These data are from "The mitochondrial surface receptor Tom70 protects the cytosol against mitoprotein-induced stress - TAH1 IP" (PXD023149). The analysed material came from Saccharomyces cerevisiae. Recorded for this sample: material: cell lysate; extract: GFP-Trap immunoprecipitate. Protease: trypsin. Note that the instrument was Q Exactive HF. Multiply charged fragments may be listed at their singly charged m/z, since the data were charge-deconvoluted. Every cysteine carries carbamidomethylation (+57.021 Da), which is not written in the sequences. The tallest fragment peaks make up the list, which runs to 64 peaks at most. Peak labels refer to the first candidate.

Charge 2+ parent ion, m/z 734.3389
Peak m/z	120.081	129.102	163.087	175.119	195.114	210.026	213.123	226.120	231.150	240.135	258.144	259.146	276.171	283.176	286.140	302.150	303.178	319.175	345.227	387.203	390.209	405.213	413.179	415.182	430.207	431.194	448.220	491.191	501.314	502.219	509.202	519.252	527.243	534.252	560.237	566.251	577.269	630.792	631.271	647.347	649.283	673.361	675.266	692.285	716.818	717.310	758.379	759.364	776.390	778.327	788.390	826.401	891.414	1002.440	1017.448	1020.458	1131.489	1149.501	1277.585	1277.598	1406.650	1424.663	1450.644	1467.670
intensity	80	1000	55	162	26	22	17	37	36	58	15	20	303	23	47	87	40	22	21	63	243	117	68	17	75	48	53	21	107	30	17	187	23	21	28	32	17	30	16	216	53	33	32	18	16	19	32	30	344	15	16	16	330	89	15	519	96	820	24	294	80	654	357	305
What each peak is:
m/z 175.12: y_1 +R
m/z 303.18: y_2 +Q
m/z 390.21: y_3 +S
m/z 519.25: y_4 +E
m/z 647.35: y_5 +K
m/z 776.39: y_6 +E
m/z 891.41: y_7 +D
m/z 1020.46: y_8 +E
m/z 1149.50: y_9 +E
m/z 1277.60: y_10 +K
m/z 319.18: b_2 +(carb)-FK
m/z 448.22: b_3 +E
m/z 692.29: b_5 +ED
m/z 758.38: y_6-18
m/z 759.36: y_6-17
m/z 1002.44: y_8-18
m/z 1131.49: y_9-18
m/z 566.25: y_9-18^2
m/z 630.79: y_10-17^2
m/z 302.15: b_2-17
m/z 430.21: b_3-18
m/z 431.19: b_3-17
m/z 560.24: b_4-17
m/z 675.27: b_5-17
m/z 163.09: a_1
m/z 1467.67: precursor
m/z 240.14: internal KE-18
m/z 258.14: internal KE
m/z 120.08: immonium F
Match: (carb)-FKEEDEKESQR
Match confidence: high
Not ruled out: none
Mods: carbamylation on the N-terminus | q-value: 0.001 | Observed mass: 1466.663 Da